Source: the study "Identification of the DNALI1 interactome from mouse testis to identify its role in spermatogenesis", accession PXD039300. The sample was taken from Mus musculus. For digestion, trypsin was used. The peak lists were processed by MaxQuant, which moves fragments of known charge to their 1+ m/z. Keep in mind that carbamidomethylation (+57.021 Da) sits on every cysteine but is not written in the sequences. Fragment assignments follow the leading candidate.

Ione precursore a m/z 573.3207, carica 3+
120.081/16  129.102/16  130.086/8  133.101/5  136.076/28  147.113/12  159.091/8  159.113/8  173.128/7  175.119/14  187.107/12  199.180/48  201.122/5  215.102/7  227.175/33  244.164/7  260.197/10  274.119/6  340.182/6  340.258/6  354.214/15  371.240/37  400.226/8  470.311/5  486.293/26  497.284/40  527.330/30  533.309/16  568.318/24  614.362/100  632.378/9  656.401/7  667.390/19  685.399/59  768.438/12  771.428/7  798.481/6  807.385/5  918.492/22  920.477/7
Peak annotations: y1 +R = 175.119 | y3 +PV = 371.240 | y4 +V = 470.311 | y5 +G = 527.330 | y6 +S = 614.362 | y7 +A = 685.399 | y8 +L = 798.481 | b2 +LL = 227.175 | b3 +I = 340.258 | b8 = 920.477 | y3-17 = 354.214 | y7-18 = 667.390 | a2 = 199.180 | imm. Y = 136.076
Candidate: LLIYDTSNLASGVPVR [0.99]
Mods: none | Precursor error: -0.4 ppm | Measured neutral mass: 1716.940 Da | Residues whose order the peaks leave open: Y4-N8, P14-V15